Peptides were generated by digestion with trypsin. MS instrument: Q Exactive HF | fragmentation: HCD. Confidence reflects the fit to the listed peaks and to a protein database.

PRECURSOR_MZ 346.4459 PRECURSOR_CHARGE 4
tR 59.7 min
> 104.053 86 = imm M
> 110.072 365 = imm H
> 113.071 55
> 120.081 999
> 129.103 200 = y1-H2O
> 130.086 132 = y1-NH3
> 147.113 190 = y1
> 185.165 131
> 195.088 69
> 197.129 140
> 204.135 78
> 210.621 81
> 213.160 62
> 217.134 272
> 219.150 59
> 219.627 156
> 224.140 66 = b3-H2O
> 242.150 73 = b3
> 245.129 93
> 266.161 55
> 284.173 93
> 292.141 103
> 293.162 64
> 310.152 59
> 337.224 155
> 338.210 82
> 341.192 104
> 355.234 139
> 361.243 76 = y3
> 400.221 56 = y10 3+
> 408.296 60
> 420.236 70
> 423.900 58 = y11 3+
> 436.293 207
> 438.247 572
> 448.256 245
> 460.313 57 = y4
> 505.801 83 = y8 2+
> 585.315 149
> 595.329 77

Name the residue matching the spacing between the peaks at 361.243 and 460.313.
The difference is 99.070, which corresponds to valine (V), residue mass 99.068.

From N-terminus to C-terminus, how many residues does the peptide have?
Length: 12 residues.

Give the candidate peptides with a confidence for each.
LAGMHYLHVTLK
Est. probability: 0.99
Next best: none close

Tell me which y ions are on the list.
y1, y3, y4, y8, y10 and y11.

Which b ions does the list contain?
b3.

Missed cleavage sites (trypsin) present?
No, none.

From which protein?
Ras GTPase-activating protein 3 (Rasa3, Q60790), residues 386 to 397.